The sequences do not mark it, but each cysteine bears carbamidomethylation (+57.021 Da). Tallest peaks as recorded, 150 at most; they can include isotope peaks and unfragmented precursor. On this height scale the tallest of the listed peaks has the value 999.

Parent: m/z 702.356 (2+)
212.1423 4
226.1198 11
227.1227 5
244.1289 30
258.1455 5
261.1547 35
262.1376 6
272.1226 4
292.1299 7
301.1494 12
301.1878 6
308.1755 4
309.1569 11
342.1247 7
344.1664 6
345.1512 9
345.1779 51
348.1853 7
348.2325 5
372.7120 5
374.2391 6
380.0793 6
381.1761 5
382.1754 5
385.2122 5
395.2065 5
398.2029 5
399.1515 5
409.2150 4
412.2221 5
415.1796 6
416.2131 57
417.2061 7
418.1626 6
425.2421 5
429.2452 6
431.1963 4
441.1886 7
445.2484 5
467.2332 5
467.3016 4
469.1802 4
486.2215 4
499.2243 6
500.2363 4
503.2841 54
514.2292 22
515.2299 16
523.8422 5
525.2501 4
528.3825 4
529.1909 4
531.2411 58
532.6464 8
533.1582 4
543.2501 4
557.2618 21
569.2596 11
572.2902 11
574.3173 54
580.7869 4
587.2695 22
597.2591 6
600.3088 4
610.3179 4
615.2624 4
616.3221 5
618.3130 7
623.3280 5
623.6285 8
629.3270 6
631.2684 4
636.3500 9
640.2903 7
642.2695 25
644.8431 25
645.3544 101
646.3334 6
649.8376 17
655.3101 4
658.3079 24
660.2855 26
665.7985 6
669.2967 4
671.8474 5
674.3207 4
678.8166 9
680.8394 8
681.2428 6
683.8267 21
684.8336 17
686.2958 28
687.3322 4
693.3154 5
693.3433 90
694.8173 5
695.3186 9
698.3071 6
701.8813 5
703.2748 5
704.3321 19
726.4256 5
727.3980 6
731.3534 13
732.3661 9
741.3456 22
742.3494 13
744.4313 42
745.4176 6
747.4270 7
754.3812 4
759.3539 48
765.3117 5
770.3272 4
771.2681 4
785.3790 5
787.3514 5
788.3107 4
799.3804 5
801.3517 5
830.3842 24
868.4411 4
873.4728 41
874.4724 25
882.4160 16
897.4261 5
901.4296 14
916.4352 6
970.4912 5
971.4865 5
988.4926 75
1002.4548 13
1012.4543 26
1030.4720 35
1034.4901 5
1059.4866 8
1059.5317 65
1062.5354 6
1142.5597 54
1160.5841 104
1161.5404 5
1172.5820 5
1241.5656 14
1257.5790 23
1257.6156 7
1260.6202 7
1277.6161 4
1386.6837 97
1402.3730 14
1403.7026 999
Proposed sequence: DKTADEVAAELNK
Confidence in the match: 99%
Formula: C58H98N16O24
Explained intensity: 72%
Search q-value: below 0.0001
Neutral mass: 1402.697 Da
Order taken from the database: none
Peak annotations: {"226.1198": "b2-H2O", "244.1289": "b2", "261.1547": "y2", "272.1226": "int(AAE)", "301.1878": "int(KTA)", "345.1779": "b3", "372.7120": "y7^2+", "374.2391": "y3", "385.2122": "int(AAEL)", "398.2029": "b4-H2O", "416.2131": "b4", "503.2841": "y4", "531.2411": "b5", "572.2902": "b11^2+", "574.3173": "y5", "580.7869": "y11^2+", "642.2695": "b6-H2O", "644.8431": "y12^2+", "645.3544": "y6", "660.2855": "b6", "693.3433": "prec-H2O^2+", "726.4256": "y7-H2O", "727.3980": "y7-NH3", "741.3456": "b7-H2O", "742.3494": "b7-H2O iso1", "744.4313": "y7", "759.3539": "b7", "830.3842": "b8", "873.4728": "y8", "874.4724": "y8 iso1", "901.4296": "b9", "970.4912": "y9-H2O", "971.4865": "y9-H2O iso1", "988.4926": "y9", "1012.4543": "b10-H2O", "1030.4720": "b10", "1059.5317": "y10", "1142.5597": "y11-H2O", "1160.5841": "y11", "1257.5790": "b12", "1403.7026": "prec"}

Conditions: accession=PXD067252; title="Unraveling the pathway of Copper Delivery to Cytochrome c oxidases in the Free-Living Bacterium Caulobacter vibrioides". The biological source of the sample is Caulobacter vibrioides NA1000. Conditions of this sample: strain: NA1000; material: whole cells. Cleaved with trypsin. Data acquired on timsTOF Pro.